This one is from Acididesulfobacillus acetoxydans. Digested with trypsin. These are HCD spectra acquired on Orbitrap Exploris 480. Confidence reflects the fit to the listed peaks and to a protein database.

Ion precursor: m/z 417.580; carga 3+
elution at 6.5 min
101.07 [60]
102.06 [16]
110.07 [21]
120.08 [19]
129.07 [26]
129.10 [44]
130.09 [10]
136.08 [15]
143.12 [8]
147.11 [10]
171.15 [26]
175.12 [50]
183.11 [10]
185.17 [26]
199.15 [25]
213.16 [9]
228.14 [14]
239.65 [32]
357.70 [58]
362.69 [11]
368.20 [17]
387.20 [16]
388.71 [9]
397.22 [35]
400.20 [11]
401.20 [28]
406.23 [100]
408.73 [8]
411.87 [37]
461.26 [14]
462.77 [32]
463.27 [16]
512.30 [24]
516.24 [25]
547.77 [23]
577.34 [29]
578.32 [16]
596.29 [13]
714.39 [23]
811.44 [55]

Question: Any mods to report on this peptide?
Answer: No, none.

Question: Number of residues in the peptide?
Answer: Number of residues: 13.

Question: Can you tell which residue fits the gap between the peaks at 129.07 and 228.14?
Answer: Difference 99.07, in line with valine (V) (residue mass 99.07).

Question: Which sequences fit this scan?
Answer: GAVVLPHGTGKSK
Conf.: high

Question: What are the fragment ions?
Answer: 147.11 y1 | 577.34 y6 | 714.39 y7 | 357.70 y7 2+ | 811.44 y8 | 406.23 y8 2+ | 462.77 y9 2+ | 512.30 y10 2+ | 129.07 b2 | 228.14 b3 | 129.10 y1-H2O | 130.09 y1-NH3 | 397.22 y8-H2O 2+ | 101.07 a2 | 171.15 int(VV-CO) | 185.17 int(VL-CO) | 199.15 int(VV) | 213.16 int(VL) | 110.07 immonium H